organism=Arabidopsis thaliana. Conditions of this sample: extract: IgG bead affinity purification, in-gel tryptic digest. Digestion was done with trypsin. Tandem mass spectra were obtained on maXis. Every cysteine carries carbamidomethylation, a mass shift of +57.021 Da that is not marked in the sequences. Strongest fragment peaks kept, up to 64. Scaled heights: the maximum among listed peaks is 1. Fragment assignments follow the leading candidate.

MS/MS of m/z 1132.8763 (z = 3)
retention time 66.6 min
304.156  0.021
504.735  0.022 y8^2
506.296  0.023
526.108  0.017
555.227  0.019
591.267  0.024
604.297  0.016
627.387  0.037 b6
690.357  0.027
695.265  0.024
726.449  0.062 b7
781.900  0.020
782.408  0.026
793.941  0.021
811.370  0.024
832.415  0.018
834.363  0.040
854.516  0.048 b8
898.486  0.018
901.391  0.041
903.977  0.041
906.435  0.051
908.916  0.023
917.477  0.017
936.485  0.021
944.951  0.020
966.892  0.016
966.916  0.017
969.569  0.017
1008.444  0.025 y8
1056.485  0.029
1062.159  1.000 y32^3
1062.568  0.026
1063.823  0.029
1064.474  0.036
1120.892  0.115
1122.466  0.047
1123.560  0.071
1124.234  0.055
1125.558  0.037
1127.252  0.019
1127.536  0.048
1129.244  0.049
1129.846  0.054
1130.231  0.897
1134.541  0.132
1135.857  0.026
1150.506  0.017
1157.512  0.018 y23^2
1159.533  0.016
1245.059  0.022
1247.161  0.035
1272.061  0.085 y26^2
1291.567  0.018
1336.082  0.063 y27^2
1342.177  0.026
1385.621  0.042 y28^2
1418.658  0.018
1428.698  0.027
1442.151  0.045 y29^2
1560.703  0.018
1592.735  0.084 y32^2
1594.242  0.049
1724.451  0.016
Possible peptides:
1. VIPGFLVQGGDPTGSGTGGDSIYGGVFADEFHSR - 0.60
2. another sequence or form - 0.40
Precursor neutral mass: 3395.607 Da